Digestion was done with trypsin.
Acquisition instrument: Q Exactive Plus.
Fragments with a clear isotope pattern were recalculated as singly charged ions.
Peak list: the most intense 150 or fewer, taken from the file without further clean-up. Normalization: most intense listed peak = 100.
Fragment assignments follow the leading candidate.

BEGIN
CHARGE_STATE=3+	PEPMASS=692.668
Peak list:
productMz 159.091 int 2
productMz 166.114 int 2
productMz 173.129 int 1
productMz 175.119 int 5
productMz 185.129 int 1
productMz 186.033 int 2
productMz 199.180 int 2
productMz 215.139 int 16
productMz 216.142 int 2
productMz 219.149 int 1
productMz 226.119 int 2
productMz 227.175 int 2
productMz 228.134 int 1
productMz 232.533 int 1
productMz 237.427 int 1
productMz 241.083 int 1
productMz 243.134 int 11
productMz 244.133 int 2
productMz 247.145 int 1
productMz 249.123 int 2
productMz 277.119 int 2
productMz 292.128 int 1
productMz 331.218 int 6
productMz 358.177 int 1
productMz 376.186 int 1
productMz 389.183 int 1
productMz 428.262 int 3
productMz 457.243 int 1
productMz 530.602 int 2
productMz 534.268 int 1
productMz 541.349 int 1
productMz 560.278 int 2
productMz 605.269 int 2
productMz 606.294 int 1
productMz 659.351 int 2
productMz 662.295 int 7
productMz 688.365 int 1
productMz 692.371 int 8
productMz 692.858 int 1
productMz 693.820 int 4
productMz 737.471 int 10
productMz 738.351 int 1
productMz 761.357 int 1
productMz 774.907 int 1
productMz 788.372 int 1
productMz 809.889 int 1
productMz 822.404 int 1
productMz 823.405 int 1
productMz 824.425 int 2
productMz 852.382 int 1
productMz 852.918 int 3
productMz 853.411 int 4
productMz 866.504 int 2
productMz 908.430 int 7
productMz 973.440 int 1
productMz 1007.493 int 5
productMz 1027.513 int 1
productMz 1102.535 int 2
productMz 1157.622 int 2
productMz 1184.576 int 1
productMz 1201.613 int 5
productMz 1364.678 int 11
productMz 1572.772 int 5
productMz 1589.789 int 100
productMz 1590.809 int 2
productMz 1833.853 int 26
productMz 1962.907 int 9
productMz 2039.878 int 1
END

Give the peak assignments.
y1 +R	175.119
y2 +R	331.218
y2++	166.114
y5 +ELD	688.365
y10	1201.613
y11 +Y	1364.678
y13 +PQ	1589.789
y14++ +D	852.918
y15 +E	1833.853
y16 +E	1962.907
b2 +LE	243.134
y10-NH3	1184.576
y12-NH3++	738.351
y13-NH3	1572.772
y15-H2O++	908.430
y16-NH3++	973.440
a2	215.139
int LA	185.129
int PQ	226.119
int QY	292.128
int PQY	389.183
a2 iso1	216.142

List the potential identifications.
LEEDPQYAEELAELDRR (0.99)

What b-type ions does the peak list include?
b2.

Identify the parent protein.
GTPase Obg (obg, Q9HVL8), residues 340 to 356.

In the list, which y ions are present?
y1, y2, y5, y10, y11, y13, y14, y15 and y16.